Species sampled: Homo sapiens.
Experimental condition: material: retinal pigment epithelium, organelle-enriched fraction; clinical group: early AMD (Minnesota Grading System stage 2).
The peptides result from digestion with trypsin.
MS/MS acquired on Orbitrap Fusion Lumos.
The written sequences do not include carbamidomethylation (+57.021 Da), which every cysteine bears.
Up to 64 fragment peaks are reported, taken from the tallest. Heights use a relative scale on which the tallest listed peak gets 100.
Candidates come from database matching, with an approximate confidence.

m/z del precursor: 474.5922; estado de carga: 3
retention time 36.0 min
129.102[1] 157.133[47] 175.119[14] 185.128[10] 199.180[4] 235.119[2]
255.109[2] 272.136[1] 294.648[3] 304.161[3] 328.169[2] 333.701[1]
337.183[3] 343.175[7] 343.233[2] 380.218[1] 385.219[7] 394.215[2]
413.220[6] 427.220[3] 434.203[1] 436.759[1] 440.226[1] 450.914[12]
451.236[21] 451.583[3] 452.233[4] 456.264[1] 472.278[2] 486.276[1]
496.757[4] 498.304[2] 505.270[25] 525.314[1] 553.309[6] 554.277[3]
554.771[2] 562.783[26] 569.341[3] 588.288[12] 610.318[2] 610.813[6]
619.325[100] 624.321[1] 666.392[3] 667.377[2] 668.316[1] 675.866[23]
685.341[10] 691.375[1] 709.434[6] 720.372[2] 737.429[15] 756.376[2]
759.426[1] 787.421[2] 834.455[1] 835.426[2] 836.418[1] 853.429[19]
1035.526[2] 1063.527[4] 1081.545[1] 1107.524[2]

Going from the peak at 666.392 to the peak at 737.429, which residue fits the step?
A difference of 71.037 is observed; it matches alanine (A), residue mass 71.037.

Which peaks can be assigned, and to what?
m/z 157.13: a2
m/z 175.12: y1
m/z 185.13: b2
m/z 235.12: internal PH
m/z 272.14: internal DR
m/z 294.65: y4 2+
m/z 304.16: y2
m/z 333.70: b6 2+
m/z 343.18: y5 2+
m/z 385.22: internal IDR
m/z 413.22: y10 3+
m/z 427.22: y7 2+
m/z 434.20: y3-NH3
m/z 440.23: internal DRPA
m/z 450.91: y11 3+
m/z 486.28: b9 2+
m/z 496.76: y8-NH3 2+
m/z 498.30: internal LIDR
m/z 505.27: y8 2+
m/z 562.78: y9 2+
m/z 569.34: b5
m/z 588.29: y4
m/z 610.32: y10-H2O 2+
m/z 610.81: y10-NH3 2+
m/z 619.33: y10 2+
m/z 666.39: b6
m/z 668.32: y5-NH3
m/z 675.87: y11 2+
m/z 685.34: y5
m/z 709.43: a7
m/z 737.43: b7
m/z 756.38: y6
m/z 835.43: y7-H2O
m/z 853.43: y7
m/z 1107.52: y9-NH3

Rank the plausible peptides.
ALIDRPAPHFER, probability 0.99